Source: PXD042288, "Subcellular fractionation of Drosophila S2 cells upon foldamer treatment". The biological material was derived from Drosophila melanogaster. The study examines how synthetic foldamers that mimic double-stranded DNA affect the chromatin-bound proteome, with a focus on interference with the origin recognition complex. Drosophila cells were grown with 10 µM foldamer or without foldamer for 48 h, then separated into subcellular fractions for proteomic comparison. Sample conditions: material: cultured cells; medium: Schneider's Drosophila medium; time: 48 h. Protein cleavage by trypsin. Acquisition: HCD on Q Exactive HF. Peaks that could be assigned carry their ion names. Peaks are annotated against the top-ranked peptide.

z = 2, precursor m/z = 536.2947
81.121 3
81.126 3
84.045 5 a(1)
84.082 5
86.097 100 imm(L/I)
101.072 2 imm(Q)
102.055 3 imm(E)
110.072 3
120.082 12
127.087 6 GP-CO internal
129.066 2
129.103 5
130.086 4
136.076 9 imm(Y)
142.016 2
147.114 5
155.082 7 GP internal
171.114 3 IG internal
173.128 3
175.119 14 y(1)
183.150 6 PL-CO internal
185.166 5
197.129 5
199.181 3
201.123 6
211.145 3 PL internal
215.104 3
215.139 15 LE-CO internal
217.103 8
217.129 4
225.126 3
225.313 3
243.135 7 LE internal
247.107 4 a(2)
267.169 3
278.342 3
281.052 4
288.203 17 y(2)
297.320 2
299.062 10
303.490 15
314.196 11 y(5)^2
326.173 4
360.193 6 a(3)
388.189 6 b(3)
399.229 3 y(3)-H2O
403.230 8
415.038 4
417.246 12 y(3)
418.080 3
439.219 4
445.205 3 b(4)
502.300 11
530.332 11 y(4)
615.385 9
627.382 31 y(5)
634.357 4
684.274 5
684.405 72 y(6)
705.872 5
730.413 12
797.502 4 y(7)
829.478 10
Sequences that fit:
- (pyro)-QYIGPLELR (99%)
Mass error: -1.1 ppm
Backbone bonds with an ion: 7 of 8
From protein: Phosducin-like protein 2 (PhLP2, Q8MR62)
Precursor neutral mass: 1070.575 Da